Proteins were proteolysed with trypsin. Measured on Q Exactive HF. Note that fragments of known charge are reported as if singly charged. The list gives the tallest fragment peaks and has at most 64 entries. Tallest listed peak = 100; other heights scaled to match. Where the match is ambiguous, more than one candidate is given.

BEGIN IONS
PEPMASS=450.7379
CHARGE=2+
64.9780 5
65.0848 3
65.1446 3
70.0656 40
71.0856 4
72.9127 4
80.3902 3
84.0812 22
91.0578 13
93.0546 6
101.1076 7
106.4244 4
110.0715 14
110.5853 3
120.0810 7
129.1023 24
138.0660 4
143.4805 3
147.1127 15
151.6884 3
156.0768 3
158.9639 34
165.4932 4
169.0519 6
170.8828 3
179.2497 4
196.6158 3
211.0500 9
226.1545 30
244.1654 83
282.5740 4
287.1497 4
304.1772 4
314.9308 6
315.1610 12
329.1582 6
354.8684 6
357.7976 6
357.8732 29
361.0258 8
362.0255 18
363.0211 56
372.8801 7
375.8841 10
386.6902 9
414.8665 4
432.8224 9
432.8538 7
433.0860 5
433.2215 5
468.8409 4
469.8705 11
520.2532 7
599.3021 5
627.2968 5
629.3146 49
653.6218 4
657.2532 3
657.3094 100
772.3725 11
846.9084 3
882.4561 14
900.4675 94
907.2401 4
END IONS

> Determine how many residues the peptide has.
7 residues in total.

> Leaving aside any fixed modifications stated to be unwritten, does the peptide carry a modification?
No, none to report.

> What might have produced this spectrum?
- FRESHPK (confidence 95%)

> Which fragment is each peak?
70.0656 [imm P]; 84.0812 [imm K-NH3]; 101.1076 [imm K]; 110.0715 [imm H]; 120.0810 [imm F]; 129.1023 [y1-H2O]; 147.1127 [y1]; 226.1545 [y2-H2O]; 244.1654 [y2]; 287.1497 [b2-NH3]; 304.1772 [b2]; 329.1582 [b5 2+]; 433.2215 [b3]; 520.2532 [b4]; 629.3146 [a5]; 657.3094 [b5]; 900.4675 [precursor]

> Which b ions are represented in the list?
b2, b3, b4 and b5.